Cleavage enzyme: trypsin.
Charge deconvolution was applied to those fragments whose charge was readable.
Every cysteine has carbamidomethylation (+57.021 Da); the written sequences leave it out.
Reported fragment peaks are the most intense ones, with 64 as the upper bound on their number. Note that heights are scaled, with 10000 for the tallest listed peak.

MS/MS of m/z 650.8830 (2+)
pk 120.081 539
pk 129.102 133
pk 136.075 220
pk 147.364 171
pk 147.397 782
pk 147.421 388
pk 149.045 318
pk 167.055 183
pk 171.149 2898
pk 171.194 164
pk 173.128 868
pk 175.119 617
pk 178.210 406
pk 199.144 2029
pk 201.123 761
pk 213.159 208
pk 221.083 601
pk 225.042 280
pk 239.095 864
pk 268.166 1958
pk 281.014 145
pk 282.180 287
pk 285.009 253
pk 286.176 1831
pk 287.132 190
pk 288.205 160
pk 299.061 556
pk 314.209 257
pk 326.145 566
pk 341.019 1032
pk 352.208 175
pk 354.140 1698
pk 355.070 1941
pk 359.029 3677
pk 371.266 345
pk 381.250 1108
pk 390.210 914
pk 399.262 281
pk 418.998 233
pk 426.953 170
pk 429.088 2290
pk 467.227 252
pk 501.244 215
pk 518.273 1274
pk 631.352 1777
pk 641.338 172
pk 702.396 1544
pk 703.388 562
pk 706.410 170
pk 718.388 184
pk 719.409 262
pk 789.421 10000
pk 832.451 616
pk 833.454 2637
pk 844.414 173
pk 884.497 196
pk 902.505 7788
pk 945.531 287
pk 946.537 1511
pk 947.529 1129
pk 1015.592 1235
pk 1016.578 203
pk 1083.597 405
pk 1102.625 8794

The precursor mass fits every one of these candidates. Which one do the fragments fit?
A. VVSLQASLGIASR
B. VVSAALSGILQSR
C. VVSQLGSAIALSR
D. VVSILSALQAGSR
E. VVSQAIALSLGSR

VVSILSALQAGSR, choice D. Series b and y, matched ions: 8 for A, 6 for B, 5 for C, 12 for D and 6 for E.

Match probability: 0.99
Assignments: 171.149 a2, 173.128 internal-SI-CO, 175.119 y1, 199.144 b2, 201.123 internal-SI, 268.166 b3-H2O, 286.176 b3, 314.209 internal-SIL, 371.266 a4, 381.250 b4-H2O, 390.210 y4, 399.262 b4, 501.244 y5-NH3, 518.273 y5, 631.352 y6, 702.396 y7, 789.421 y8, 884.497 y9-H2O, 902.505 y9, 1015.592 y10, 1102.625 y11